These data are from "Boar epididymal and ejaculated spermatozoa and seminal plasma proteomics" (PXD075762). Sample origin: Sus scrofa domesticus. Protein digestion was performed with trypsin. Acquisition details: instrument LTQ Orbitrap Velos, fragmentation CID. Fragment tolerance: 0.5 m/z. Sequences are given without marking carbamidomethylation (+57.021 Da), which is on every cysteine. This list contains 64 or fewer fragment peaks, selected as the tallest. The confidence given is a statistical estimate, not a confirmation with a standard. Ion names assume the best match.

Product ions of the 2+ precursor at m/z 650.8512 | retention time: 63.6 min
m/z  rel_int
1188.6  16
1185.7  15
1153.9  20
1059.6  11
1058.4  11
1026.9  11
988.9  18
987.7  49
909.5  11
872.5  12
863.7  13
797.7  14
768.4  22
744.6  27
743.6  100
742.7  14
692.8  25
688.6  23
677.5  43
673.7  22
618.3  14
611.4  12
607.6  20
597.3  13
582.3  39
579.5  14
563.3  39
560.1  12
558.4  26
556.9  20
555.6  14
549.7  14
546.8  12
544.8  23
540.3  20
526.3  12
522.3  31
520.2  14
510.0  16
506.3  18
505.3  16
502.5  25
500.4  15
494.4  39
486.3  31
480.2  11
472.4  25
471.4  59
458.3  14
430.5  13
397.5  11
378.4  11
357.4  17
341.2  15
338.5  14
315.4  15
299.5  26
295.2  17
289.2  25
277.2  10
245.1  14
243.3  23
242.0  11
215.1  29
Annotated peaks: 743.6: y7, 987.7: y9, 494.4: y9^2, 215.1: a2, 744.6: y7 isotope, 558.4: b5, 243.3: b2, 540.3: b5-18, 1153.9: b11, 742.7: b7, 872.5: y8, 611.4: b6-18
First choice: IEAN(deam)EALVKALE, low